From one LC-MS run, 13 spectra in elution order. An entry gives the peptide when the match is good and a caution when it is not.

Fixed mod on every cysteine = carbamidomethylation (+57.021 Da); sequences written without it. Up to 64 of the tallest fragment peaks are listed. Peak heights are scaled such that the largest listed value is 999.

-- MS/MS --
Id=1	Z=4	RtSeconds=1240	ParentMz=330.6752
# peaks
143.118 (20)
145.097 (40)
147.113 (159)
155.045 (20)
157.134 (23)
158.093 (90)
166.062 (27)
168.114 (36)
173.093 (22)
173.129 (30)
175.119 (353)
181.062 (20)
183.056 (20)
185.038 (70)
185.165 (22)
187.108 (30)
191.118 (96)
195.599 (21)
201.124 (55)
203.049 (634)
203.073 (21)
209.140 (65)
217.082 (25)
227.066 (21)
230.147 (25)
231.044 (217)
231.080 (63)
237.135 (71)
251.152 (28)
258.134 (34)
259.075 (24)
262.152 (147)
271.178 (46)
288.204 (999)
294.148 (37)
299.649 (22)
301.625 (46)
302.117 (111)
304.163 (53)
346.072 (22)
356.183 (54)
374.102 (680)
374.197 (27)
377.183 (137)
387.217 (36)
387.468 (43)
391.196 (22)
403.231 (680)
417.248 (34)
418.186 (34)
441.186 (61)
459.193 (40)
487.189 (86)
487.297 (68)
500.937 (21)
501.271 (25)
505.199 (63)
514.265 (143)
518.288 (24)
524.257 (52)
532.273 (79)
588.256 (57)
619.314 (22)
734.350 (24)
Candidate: none found

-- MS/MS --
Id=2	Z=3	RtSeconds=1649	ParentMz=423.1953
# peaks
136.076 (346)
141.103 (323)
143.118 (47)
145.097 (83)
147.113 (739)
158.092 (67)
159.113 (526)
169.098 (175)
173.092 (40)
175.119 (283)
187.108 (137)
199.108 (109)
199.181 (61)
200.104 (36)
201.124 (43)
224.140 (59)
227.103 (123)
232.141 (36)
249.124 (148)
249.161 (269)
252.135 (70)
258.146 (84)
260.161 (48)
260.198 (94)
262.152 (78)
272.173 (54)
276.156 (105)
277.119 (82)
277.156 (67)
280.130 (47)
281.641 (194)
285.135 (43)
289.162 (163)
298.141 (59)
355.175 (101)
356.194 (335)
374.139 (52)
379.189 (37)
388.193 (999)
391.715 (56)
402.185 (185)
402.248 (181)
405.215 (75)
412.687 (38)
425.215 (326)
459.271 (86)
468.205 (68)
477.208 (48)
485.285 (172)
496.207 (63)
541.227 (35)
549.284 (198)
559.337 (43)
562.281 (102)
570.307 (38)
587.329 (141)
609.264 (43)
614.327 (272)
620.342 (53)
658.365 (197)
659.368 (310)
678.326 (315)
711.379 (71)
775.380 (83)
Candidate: unidentified
A peptide near this m/z would explain some peaks: APEM(+15.99)LGGR, 2+, precursor 423.71. Ions: 169.098 (b2+); 175.119 (y1+); 232.141 (y2+); 289.162 (y3+); 298.141 (b3+); 402.248 (y4+); 549.284 (y5+); 678.326 (y6+); 775.380 (y7+)

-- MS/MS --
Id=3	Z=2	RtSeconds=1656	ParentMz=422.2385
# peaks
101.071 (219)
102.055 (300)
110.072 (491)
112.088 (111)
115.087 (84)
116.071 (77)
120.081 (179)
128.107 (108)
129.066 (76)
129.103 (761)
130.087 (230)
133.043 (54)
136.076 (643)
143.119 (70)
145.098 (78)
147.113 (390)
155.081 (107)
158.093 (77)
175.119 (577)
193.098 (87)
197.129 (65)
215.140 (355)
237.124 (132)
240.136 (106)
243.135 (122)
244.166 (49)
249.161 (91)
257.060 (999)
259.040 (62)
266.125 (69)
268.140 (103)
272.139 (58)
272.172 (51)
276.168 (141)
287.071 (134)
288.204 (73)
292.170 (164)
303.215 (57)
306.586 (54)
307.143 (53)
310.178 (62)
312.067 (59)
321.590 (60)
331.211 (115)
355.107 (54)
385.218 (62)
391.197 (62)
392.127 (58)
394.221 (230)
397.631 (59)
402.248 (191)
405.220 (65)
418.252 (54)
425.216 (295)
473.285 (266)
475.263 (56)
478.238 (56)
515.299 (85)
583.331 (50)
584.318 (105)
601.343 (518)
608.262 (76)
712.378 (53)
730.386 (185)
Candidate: LEQAAGVR
Probability correct: 98%
Explained peaks: 175.119 (y1+); 331.211 (y3+); 402.248 (y4+); 473.285 (y5+); 601.343 (y6+); 730.386 (y7+); 243.135 (b2+); 158.093 (y1-NH3+); 385.218 (y4-NH3+); 584.318 (y6-NH3+); 712.378 (y7-H2O+); 215.140 (a2+); 101.071 (Imm-Q); 102.055 (Imm-E); 112.088 (Imm-R-NH3)

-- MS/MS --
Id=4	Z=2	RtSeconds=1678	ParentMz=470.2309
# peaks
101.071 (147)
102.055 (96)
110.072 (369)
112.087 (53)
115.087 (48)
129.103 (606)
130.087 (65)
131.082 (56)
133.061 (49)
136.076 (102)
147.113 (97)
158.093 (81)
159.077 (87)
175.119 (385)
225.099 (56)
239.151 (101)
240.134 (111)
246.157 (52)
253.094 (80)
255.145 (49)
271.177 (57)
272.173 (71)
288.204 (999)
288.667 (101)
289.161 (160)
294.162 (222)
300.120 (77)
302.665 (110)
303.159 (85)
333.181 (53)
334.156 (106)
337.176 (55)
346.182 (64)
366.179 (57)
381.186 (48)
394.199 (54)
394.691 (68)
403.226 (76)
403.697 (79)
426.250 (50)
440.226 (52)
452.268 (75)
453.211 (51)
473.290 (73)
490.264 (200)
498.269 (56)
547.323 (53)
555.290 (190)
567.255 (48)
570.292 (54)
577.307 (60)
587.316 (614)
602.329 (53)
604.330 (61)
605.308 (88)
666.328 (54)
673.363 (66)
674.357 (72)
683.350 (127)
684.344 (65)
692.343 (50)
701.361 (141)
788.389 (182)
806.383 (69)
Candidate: unassigned

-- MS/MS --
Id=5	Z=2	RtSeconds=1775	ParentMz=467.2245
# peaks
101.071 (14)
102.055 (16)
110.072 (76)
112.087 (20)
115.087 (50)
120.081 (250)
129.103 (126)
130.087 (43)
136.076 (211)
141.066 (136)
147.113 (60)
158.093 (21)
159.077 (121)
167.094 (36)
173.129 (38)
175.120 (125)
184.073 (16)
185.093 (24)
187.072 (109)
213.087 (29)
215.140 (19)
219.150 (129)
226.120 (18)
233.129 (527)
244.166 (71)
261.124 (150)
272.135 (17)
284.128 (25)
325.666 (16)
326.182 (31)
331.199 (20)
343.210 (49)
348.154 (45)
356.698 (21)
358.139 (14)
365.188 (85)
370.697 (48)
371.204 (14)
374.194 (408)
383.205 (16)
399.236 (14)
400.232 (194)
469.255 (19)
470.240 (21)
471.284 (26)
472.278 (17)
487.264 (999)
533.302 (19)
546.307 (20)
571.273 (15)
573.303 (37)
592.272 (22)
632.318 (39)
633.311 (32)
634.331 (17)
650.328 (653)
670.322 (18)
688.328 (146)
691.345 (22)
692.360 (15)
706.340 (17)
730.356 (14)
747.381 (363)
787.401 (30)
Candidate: ADPYSGPAR
Probability correct: 98%
Explained peaks: 175.120 (y1+); 343.210 (y3+); 400.232 (y4+); 487.264 (y5+); 650.328 (y6+); 325.666 (y6++); 747.381 (y7+); 374.194 (y7++); 187.072 (b2+); 284.128 (b3+); 158.093 (y1-NH3+); 326.182 (y3-NH3+); 383.205 (y4-NH3+); 469.255 (y5-H2O+); 470.240 (y5-NH3+); 632.318 (y6-H2O+); 730.356 (y7-NH3+); 365.188 (y7-H2O++); 159.077 (a2+); 185.093 (int DP-CO); 213.087 (int DP); 226.120 (int GPA); 233.129 (int PY-CO); 261.124 (int PY); 348.154 (int PYS); 112.087 (Imm-R-NH3); 136.076 (Imm-Y)

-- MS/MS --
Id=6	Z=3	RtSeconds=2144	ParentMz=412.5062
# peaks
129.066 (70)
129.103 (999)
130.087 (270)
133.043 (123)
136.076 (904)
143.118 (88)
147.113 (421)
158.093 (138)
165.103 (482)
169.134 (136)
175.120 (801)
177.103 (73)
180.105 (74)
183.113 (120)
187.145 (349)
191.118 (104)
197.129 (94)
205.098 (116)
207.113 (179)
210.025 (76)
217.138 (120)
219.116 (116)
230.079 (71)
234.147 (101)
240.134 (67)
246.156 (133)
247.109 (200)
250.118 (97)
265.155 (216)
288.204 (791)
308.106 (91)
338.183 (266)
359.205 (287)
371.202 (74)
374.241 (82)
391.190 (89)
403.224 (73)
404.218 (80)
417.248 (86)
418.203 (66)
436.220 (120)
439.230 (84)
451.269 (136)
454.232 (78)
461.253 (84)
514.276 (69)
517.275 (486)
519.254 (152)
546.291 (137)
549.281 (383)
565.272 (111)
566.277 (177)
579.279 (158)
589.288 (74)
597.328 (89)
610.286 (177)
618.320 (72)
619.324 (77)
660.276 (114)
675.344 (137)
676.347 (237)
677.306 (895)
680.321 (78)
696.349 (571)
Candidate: unknown

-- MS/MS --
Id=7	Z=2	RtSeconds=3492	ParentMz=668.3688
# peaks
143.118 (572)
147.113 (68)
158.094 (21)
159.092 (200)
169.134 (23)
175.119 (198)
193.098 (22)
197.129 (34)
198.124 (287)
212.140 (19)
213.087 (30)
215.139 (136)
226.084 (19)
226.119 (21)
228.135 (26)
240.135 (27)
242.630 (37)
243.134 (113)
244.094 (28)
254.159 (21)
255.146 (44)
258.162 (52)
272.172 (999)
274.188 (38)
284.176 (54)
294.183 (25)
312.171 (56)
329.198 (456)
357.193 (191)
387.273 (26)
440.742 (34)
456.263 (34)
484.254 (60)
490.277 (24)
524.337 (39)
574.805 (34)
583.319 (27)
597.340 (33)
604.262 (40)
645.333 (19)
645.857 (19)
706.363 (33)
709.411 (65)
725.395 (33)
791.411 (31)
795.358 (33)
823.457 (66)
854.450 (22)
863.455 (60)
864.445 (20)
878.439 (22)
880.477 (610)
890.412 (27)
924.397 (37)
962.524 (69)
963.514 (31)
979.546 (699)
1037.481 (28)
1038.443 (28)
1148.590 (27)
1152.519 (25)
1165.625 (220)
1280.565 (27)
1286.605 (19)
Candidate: unassigned

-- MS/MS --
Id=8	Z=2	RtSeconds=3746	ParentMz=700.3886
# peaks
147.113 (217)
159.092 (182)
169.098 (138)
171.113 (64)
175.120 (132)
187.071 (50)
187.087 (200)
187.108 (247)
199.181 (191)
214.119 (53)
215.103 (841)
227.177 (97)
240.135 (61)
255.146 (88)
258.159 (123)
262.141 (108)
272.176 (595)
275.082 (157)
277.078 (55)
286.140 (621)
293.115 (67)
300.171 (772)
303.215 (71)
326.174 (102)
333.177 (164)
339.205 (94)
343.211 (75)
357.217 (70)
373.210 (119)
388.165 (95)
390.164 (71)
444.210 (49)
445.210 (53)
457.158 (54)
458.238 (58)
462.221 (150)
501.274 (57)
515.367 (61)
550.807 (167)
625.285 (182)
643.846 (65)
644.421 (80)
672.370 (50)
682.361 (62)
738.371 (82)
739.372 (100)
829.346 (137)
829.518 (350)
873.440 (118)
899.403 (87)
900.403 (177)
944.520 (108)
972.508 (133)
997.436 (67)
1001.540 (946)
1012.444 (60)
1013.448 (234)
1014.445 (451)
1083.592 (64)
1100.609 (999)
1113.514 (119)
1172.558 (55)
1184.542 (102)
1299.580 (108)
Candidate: none found
A peptide near this m/z would explain some peaks: VDAVNCLYEADK, 2+, precursor 698.82. Ions: 147.113 (y1+); 215.103 (b2+); 262.141 (y2+); 286.140 (b3+); 333.177 (y3+); 462.221 (y4+); 625.285 (y5+); 738.371 (y6+); 1012.444 (y8+)

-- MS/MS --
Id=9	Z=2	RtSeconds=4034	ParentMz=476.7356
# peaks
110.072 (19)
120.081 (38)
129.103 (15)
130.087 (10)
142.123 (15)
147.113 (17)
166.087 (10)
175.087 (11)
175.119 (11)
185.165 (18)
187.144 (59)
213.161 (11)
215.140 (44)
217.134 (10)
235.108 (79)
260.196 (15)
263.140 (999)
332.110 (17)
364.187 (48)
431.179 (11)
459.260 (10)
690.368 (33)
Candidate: DFSDEVLK
Probability correct: 75%
Could also be: something else, 25%
Explained peaks: 147.113 (y1+); 260.196 (y2+); 690.368 (y6+); 129.103 (y1-H2O+); 130.087 (y1-NH3+); 235.108 (a2+); 120.081 (Imm-F)

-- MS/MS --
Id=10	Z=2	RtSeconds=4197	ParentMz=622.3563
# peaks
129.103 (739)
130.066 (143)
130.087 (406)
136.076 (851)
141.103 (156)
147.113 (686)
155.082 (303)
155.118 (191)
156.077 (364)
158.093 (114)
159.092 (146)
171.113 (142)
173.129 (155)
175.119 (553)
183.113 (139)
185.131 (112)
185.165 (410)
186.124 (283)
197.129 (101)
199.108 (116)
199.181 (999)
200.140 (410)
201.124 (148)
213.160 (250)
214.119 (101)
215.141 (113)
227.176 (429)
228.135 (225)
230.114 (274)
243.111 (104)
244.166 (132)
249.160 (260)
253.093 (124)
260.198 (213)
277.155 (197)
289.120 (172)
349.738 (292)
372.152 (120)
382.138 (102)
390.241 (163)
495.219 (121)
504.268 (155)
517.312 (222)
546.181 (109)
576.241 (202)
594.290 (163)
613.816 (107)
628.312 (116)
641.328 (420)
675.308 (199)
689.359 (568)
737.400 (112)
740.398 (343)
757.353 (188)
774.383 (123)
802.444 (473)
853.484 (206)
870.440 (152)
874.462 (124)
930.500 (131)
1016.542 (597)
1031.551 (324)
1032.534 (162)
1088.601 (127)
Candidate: LVTQLGDSLAAR
Probability correct: 95%
Explained peaks: 175.119 (y1+); 517.312 (y5+); 689.359 (y7+); 802.444 (y8+); 930.500 (y9+); 1031.551 (y10+); 213.160 (b2+); 158.093 (y1-NH3+); 185.165 (a2+)

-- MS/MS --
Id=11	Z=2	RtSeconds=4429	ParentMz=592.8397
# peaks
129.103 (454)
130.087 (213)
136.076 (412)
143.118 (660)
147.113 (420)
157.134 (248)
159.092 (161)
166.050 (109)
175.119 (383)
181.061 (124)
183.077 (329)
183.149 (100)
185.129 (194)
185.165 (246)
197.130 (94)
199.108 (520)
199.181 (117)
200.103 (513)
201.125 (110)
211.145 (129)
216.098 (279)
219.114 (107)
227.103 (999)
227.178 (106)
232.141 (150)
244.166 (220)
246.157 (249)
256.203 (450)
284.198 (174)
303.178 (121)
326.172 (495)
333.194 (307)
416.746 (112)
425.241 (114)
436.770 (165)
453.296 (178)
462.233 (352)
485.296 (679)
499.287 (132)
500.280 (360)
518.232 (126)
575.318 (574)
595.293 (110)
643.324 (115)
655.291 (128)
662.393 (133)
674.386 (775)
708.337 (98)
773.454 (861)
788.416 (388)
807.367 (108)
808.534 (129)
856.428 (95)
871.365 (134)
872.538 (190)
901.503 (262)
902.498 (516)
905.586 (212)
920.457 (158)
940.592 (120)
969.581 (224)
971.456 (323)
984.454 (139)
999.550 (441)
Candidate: IAPEVVLSEAR via the M+1 peak
Probability correct: 90%
Explained peaks: 175.119 (y1+); 246.157 (y2+); 462.233 (y4+); 575.318 (y5+); 674.386 (y6+); 773.454 (y7+); 902.498 (y8+); 999.550 (y9+); 500.280 (y9++); 185.129 (b2+); 157.134 (a2+); 326.172 (int PEV); 425.241 (int PEVV)

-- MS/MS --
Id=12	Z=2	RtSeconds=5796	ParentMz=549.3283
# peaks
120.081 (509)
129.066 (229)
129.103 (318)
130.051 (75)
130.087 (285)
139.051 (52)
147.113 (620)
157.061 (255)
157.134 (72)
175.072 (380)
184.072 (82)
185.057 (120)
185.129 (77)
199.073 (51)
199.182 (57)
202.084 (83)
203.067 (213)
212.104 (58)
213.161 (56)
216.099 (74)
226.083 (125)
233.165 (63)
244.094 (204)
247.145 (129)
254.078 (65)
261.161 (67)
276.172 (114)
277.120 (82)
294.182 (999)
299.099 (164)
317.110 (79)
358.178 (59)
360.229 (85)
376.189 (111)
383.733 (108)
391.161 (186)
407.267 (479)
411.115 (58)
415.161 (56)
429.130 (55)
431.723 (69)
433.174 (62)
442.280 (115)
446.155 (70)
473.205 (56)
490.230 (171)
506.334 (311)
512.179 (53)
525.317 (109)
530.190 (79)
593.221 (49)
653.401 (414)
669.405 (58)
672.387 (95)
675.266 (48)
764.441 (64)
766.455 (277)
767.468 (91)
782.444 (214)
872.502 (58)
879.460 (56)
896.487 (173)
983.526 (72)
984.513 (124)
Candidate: ALFPNLPAVR
Probability correct: 50%
Could also be: something else, 50%
Explained peaks: 442.280 (y4+); 669.405 (y6+); 766.455 (y7+); 383.733 (y7++); 185.129 (b2+); 896.487 (y8-NH3+); 157.134 (a2+); 120.081 (Imm-F)

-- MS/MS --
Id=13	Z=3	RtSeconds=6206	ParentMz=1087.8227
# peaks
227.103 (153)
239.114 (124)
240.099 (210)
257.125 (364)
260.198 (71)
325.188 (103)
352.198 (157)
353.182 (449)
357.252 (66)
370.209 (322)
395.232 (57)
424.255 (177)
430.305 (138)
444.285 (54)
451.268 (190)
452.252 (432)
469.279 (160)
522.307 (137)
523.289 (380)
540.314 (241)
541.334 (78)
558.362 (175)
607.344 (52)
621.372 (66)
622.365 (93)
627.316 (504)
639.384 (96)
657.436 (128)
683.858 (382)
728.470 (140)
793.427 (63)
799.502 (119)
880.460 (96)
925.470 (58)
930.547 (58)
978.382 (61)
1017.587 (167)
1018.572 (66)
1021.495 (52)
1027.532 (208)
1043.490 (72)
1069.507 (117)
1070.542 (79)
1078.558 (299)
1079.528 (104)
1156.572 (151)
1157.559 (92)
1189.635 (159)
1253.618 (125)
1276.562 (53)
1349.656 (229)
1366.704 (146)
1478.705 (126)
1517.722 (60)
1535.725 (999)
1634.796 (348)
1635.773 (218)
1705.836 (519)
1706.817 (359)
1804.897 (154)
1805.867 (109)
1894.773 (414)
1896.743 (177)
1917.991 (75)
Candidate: none found

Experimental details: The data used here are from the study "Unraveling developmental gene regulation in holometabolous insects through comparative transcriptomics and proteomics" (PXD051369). Material from Bombyx mori was analysed. Sample conditions: material: whole animal; time: pupa, day 3 post-pupation; stage: pupa. Enzyme: trypsin. Measured on Orbitrap Exploris 480 (HCD).